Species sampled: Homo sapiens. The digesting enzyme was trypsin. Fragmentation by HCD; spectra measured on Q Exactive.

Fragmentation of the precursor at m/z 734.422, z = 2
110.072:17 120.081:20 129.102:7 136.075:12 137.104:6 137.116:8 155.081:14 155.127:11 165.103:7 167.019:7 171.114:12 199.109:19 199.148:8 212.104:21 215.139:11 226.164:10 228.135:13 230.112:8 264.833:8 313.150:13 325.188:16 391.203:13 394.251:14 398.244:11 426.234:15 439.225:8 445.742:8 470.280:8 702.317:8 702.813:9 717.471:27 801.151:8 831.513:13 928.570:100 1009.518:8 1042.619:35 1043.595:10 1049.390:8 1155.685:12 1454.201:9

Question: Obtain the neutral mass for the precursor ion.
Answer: Neutral mass: 1466.829 Da; formula: (m/z − 1.00728) × 2.

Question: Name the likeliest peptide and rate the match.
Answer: TPNLNPNPLINVR(+6) [99%]

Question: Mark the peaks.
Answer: a2 = 171.114; b2 = 199.109; internal-PN = 212.104; internal-NL = 228.135; b3 = 313.150; internal-PNL = 325.188; y3 = 394.251; b4 = 426.234; y6 = 717.471; y7 = 831.513; y8 = 928.570; y9 = 1042.619; y10 = 1155.685

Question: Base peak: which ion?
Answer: At m/z 928.570: y8, corresponding to the last 8 residues (PNPLINVR), charge 1+.